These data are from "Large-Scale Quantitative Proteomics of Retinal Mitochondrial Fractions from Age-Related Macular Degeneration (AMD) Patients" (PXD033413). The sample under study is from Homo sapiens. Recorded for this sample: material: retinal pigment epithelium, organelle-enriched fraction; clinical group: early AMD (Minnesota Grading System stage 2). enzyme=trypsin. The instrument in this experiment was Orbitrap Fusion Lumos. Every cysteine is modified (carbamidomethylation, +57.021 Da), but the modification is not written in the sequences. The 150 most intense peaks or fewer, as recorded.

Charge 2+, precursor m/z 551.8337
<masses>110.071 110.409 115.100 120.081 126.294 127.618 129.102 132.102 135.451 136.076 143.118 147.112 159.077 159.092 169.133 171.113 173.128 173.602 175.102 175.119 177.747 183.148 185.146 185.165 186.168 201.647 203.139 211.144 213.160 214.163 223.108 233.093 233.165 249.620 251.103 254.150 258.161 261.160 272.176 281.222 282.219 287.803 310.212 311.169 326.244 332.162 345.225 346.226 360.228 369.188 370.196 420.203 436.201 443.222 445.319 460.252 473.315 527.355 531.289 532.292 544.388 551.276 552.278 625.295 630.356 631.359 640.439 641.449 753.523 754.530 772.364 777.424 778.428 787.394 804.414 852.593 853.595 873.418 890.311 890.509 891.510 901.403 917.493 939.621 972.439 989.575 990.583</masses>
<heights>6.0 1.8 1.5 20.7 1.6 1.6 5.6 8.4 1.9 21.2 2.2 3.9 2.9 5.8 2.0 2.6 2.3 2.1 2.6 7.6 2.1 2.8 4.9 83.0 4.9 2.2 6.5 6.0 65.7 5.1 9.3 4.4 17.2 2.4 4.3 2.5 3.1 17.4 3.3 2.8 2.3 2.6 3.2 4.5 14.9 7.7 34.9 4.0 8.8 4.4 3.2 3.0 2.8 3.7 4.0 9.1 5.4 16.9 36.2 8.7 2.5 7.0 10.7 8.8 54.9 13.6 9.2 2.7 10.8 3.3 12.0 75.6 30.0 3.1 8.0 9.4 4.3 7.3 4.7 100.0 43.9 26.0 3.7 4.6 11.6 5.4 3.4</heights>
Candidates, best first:
* LVLFVADGLR (confident)
PTMs: none
Chemical formula: C52H87N13O13
Calculated monoisotopic mass: 1101.6546 Da
Precursor mass error: -1.6 ppm
Protein match: GPI ethanolamine phosphate transferase 1 (PIGN, O95427)
Position in protein: 46-55
Organism: Homo sapiens
Neutral mass: 1101.653 Da
Labelled peaks: Imm-F (120.08) | int. VA-CO (143.12) | int. VA (171.11) | y1+ (175.12) | a2+ (185.17) | a2+ isotope (186.17) | b2+ (213.16) | b2+ isotope (214.16) | int. LF-CO (233.17) | int. LF (261.16) | b3+ (326.24) | y3+ (345.23) | y3+ isotope (346.23) | int. VLF (360.23) | y4-NH3+ (443.22) | a4+ (445.32) | y4+ (460.25) | b4+ (473.32) | y5+ (531.29) | y5+ isotope (532.29) | y6+ (630.36) | y6+ isotope (631.36) | y7+ (777.42) | y7+ isotope (778.43) | y8+ (890.51) | y8+ isotope (891.51) | y9+ (989.58) | y9+ isotope (990.58)